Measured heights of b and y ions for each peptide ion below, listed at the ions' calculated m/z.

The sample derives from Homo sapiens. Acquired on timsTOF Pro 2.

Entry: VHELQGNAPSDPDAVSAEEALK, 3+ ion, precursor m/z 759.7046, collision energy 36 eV
m=331.234 h=542 (y3);
m=366.177 h=372 (b3);
m=389.696 h=614 (b7²⁺);
m=425.214 h=559 (b8²⁺);
m=473.741 h=546 (b9²⁺);
m=479.261 h=267 (b4);
m=565.290 h=538 (y11²⁺);
m=589.319 h=220 (y5);
m=607.320 h=563 (b5);
m=622.804 h=677 (y12²⁺);
m=660.356 h=356 (y6);
m=664.341 h=356 (b6);
m=680.810 h=428 (b13²⁺);
m=714.846 h=889 (y14²⁺);
m=716.329 h=487 (b14²⁺);
m=747.388 h=563 (y7);
m=750.365 h=495 (y15²⁺);
m=778.384 h=859 (b7);
m=846.457 h=398 (y8);
m=849.421 h=999 (b8);
m=917.494 h=135 (y9);
m=946.474 h=711 (b9);
m=1032.521 h=385 (y10);
m=1033.506 h=381 (b10);
m=1129.573 h=995 (y11);
m=1148.533 h=580 (b11);
m=1245.586 h=212 (b12);
m=1331.633 h=326 (y13);
m=1360.613 h=322 (b13);
m=1428.685 h=428 (y14)

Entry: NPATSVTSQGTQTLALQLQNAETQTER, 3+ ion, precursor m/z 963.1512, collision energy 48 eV
m=405.209 h=654 (y3);
m=533.268 h=999 (y4);
m=570.288 h=364 (b6);
m=634.315 h=549 (y5);
m=763.358 h=598 (y6);
m=834.395 h=413 (y7);
m=943.448 h=321 (b10);
m=948.438 h=327 (y8);
m=1076.497 h=549 (y9);
m=1172.554 h=493 (b12);
m=1189.581 h=629 (y10);
m=1317.639 h=598 (y11);
m=1457.723 h=204 (b15)

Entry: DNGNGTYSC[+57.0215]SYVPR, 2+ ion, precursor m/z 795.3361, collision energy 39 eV
m=230.077 h=362 (b2);
m=272.172 h=658 (y2);
m=371.240 h=803 (y3);
m=458.163 h=608 (b5);
m=534.303 h=387 (y4);
m=621.336 h=162 (y5);
m=781.366 h=579 (y6);
m=809.306 h=133 (b8);
m=868.398 h=379 (y7);
m=1031.462 h=999 (y8);
m=1056.369 h=166 (b10);
m=1132.509 h=154 (y9);
m=1189.531 h=341 (y10);
m=1303.574 h=154 (y11);
m=1318.500 h=329 (b12)

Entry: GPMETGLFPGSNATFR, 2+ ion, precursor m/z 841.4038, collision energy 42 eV
m=415.165 h=526 (b4);
m=423.235 h=900 (y3);
m=573.234 h=526 (b6);
m=686.318 h=900 (b7);
m=752.369 h=267 (y7);
m=833.386 h=770 (b8);
m=849.421 h=930 (y8);
m=996.490 h=946 (y9);
m=1109.574 h=420 (y10);
m=1166.595 h=602 (y11);
m=1259.573 h=473 (b13);
m=1267.643 h=404 (y12);
m=1396.686 h=999 (y13)